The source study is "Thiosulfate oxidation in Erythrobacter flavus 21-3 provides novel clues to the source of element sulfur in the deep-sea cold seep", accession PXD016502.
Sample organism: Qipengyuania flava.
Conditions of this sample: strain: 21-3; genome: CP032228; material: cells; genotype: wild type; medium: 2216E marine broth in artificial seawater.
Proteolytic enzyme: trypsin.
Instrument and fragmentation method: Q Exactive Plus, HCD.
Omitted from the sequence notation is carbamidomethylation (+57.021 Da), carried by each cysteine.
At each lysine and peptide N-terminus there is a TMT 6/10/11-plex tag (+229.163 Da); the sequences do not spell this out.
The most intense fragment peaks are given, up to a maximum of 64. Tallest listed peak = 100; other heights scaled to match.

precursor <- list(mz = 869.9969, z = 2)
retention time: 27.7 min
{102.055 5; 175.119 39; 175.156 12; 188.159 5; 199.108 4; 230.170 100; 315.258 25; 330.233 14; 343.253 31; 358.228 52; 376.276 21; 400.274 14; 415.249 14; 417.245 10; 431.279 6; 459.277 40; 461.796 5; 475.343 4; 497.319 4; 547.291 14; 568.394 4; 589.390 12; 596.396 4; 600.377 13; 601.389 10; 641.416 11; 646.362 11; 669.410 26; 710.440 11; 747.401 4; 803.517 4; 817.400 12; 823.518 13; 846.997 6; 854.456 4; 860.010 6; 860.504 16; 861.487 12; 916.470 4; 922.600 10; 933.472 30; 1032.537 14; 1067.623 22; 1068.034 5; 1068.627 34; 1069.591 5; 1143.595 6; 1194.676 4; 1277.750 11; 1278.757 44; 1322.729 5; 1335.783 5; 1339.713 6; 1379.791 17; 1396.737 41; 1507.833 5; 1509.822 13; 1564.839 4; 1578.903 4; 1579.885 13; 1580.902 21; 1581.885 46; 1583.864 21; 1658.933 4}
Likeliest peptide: IGPVNLVAAEELER
Match probability: 99%
Modified residues: only the fixed ones; Elemental formula: C74[13C]4H132N19[15N]O24; Precursor mass error: -2.0 ppm; Explained intensity: 35%; Bond coverage: 8 of 13; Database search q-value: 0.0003; Species: Qipengyuania flava; Order taken from the database: P3-V4, A8-E11, L12-E13
What each peak is:
102.055 → immonium E
175.119 → y1
230.170 → intact tag
315.258 → a1
343.253 → b1
400.274 → b2
417.245 → y3
596.396 → b4
710.440 → b5
817.400 → y7
823.518 → b6
861.487 → parent-17^2
916.470 → y8
922.600 → b7
1143.595 → y10
1339.713 → y12
1396.737 → y13